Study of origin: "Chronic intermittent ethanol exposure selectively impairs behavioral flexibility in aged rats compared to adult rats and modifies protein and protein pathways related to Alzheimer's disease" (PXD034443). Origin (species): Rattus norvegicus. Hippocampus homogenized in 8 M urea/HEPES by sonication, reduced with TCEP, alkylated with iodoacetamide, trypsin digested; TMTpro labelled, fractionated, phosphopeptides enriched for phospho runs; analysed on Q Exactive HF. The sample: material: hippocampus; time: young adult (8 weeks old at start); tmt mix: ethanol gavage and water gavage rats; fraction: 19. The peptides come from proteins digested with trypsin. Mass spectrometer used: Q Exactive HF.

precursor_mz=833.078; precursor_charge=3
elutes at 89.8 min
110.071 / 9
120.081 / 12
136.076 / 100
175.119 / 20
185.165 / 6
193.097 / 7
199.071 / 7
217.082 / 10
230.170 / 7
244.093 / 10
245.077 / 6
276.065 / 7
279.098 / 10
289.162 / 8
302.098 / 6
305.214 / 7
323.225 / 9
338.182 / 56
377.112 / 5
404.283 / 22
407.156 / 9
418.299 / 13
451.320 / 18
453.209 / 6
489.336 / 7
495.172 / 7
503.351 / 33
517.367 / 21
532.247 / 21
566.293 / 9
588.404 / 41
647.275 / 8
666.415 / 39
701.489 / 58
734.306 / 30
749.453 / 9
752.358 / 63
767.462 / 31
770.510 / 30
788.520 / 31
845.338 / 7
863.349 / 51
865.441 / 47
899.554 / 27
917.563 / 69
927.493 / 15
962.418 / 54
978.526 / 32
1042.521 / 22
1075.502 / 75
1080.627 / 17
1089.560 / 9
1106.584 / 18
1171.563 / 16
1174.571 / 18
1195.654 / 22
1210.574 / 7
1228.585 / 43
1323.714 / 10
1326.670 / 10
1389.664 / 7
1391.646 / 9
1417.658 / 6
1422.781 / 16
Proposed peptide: [+304.2071]-VVYTC[+57.0215]DEGYQLLGEIDYR [99%]
Molecular formula: C105[13C]7H170N24[15N]2O36S
Calculated monoisotopic mass: 2496.2167 Da
Matched intensity: 47%
Bonds covered: 16 of 17
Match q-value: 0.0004
Measured neutral mass: 2496.212 Da
Order not fixed by the main ion series: G13-E14
Explained peaks:
175.119 → y1
338.182 → y2
453.209 → y3
566.293 → y4
752.358 → y6
865.441 → y7
978.526 → y8
1106.584 → y9
1326.670 → y11
404.283 → b1
503.351 → b2
666.415 → b3
767.462 → b4
927.493 → b5
1042.521 → b6
1171.563 → b7
1228.585 → b8
1391.646 → b9
1089.560 → y9-NH3
749.453 → b4-H2O
1210.574 → b8-H2O
217.082 → int(DE-CO)
245.077 → int(DE)
276.065 → int(C[+57.0215]D)
279.098 → int(DY)
302.098 → int(DEG)
377.112 → int(TC[+57.0215]D)
136.076 → Imm-Y
305.214 → cleaved tag